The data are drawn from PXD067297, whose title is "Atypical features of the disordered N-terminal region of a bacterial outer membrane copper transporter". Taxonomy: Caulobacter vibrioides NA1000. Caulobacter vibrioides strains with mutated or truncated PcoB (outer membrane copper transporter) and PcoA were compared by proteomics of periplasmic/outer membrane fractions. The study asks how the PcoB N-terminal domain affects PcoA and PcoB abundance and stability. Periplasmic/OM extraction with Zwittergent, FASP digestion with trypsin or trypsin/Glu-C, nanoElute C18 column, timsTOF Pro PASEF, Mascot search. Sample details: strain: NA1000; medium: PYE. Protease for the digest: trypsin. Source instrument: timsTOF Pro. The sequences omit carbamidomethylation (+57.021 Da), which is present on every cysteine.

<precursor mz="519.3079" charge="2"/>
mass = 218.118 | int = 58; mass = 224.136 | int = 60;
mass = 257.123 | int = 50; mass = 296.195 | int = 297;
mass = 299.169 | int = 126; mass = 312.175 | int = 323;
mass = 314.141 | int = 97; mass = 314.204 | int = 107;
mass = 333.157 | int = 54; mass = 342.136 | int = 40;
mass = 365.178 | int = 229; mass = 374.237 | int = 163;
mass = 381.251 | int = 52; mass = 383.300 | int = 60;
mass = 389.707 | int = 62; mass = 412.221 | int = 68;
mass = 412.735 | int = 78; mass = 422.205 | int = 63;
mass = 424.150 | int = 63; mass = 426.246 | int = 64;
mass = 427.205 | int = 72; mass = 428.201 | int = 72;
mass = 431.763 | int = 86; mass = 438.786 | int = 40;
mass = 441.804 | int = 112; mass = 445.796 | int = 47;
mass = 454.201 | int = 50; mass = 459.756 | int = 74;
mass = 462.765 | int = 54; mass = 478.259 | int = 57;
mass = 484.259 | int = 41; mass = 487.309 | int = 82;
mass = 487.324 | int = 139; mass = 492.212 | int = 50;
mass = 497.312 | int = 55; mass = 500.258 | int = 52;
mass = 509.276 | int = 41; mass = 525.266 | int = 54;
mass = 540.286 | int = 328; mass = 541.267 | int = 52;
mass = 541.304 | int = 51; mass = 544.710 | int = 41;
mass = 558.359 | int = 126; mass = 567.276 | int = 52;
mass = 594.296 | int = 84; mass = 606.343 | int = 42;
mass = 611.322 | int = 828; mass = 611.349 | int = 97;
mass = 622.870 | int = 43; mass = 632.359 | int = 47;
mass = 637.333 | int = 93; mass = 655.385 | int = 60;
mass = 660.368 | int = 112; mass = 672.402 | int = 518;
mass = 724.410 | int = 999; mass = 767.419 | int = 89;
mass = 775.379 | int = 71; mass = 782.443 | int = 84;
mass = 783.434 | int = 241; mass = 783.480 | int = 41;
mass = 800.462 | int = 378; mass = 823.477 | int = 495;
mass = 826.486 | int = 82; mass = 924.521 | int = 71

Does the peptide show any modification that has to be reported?
Negative.

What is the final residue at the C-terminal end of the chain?
Arginine (R).

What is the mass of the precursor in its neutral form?
The m/z less the proton mass (1.00728), all multiplied by 2, is 1036.601 Da.

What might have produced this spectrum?
LTVLAIDHR
Match confidence: almost certain
Other contenders: n/a

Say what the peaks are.
312.175 y2
427.205 y3
540.286 y4
611.322 y5
724.410 y6
823.477 y7
924.521 y8
462.765 y8^2
314.204 b3
594.296 y5-NH3
296.195 b3-H2O